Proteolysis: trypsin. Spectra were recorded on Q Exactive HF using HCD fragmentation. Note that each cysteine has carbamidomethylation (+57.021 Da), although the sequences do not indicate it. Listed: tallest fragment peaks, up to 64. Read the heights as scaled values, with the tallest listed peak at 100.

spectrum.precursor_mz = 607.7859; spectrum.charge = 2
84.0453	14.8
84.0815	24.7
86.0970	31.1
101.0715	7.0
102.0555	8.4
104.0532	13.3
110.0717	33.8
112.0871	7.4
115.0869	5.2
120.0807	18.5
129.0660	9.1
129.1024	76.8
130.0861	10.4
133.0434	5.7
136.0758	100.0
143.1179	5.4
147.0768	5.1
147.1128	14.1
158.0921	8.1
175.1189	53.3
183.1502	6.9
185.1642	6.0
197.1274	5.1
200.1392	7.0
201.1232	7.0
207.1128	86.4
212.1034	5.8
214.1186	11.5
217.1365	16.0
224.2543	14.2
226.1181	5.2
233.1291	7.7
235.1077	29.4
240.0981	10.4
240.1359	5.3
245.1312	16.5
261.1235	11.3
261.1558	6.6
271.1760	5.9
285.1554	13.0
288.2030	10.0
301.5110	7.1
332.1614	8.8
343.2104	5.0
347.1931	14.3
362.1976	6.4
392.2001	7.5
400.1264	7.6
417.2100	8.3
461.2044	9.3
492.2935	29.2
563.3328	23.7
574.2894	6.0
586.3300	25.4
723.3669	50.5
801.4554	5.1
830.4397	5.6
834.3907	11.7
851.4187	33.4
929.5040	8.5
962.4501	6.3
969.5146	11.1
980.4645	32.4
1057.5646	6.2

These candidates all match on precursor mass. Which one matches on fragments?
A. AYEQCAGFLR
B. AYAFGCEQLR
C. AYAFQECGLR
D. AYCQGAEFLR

Answer: A
b and y ions with a match: 8 for A, 4 for B, 4 for C and 4 for D.

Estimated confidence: 0.99
Peak identities: 84.05 = immonium E-H2O, 86.10 = immonium L/I, 101.07 = immonium Q, 102.06 = immonium E, 112.09 = immonium R-NH3, 120.08 = immonium F, 129.07 = internal-AG, 133.04 = immonium C(cam), 136.08 = immonium Y, 158.09 = y1-NH3+, 175.12 = y1+, 207.11 = a2+, 235.11 = b2+, 271.18 = y2-NH3+, 288.20 = y2+, 492.29 = y4+, 563.33 = y5+, 723.37 = y6+, 834.39 = y7-NH3+, 851.42 = y7+, 962.45 = y8-H2O+, 980.46 = y8+